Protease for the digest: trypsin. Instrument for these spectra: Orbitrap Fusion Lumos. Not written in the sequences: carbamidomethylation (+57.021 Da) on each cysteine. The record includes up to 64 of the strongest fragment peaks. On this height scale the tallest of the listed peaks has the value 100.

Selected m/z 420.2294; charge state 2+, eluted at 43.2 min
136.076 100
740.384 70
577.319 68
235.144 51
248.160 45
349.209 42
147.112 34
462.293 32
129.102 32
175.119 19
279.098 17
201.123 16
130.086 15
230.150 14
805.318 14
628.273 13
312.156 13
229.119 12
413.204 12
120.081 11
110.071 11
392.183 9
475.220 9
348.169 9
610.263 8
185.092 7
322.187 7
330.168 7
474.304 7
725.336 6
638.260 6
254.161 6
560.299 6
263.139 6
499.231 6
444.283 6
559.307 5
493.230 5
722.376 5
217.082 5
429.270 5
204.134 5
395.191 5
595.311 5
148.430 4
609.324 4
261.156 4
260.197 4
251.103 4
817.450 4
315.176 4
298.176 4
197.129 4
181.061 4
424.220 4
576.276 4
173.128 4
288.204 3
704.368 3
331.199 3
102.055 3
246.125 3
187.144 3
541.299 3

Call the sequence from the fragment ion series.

Precursor at m/z 420.2294 and 2+, hence neutral mass 838.444 Da.

y ladder (C-terminus first), start = water + proton (19.018):
y1 147.112: +128.094 = K
y2 248.160: +101.048 = T
y3 349.209: +101.049 = T
y4 462.293: +113.084 = L/I
y5 577.319: +115.026 = D
y6 740.384: +163.065 = Y
The last y ion falls 99.07 short of MH+, which corresponds to V

The match is VYDLTTK (calculated mass 838.444 Da). The steps do not tell L from I, so the letters chosen there are not shown by the ladders.

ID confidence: 0.99
Fragment assignments: {"y1": 147.11, "y2": 248.16, "y3": 349.21, "y4": 462.29, "y5": 577.32, "y6": 740.38, "b2": 263.14, "y1-H2O": 129.10, "y1-NH3": 130.09, "y2-H2O": 230.15, "y3-H2O": 331.20, "y4-H2O": 444.28, "y5-H2O": 559.31, "y5-NH3": 560.30, "y6-H2O": 722.38, "a2": 235.14, "int(DL-CO)": 201.12, "int(DL)": 229.12, "int(YD-CO)": 251.10, "int(YD)": 279.10, "int(DLT-H2O)": 312.16, "int(DLT)": 330.17, "int(YDL)": 392.18, "int(YDLT)": 493.23, "immonium Y": 136.08}